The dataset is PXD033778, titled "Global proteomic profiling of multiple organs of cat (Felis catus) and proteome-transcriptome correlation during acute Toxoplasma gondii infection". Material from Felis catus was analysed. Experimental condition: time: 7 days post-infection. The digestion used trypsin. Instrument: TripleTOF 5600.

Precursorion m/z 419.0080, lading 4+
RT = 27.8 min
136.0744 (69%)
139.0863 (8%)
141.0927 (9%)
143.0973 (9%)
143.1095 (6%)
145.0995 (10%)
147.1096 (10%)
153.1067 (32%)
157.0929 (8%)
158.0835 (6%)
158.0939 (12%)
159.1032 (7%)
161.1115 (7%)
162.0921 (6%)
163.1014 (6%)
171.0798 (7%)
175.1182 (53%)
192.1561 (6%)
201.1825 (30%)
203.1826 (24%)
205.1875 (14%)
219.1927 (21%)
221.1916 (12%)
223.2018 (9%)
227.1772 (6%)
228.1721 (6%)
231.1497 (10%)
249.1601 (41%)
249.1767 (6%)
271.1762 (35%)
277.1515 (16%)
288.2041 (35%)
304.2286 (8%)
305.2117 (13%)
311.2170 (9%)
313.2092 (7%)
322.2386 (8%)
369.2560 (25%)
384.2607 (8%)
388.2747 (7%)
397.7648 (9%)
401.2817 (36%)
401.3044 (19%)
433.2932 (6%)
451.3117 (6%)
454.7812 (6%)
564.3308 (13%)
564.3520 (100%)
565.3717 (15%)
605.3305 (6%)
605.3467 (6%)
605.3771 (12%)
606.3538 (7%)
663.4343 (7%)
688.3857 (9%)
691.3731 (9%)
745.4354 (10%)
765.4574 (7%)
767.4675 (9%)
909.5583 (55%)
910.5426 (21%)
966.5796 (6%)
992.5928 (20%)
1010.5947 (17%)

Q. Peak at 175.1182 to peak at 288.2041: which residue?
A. A difference of 113.0859 is observed; it matches leucine or isoleucine (L/I), residue mass 113.0841.

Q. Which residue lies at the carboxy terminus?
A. Arginine, R.

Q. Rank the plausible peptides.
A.
- (itraq8)-K(itraq8)GDTVYILR [99%]

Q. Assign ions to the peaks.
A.
- y1, 175.1182
- y2, 288.2041
- y3, 401.2817
- y4, 564.3520
- b1^2, 369.2560
- b2^2, 397.7648
- b3, 909.5583
- b4, 1010.5947
- y1-NH3, 158.0939
- y2-NH3, 271.1762
- y3-NH3, 384.2607
- b4-H2O, 992.5928
- YI-CO internal, 249.1601
- YI internal, 277.1515
- Imm-Y, 136.0744
- tag ion, 305.2117

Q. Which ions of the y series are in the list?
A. y1, y2, y3 and y4.

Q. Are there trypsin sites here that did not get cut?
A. The chain stayed uncut after K1, which makes 1.

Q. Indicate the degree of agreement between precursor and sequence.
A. The calculated value is m/z 419.0106, and the resulting error is -6.2 ppm.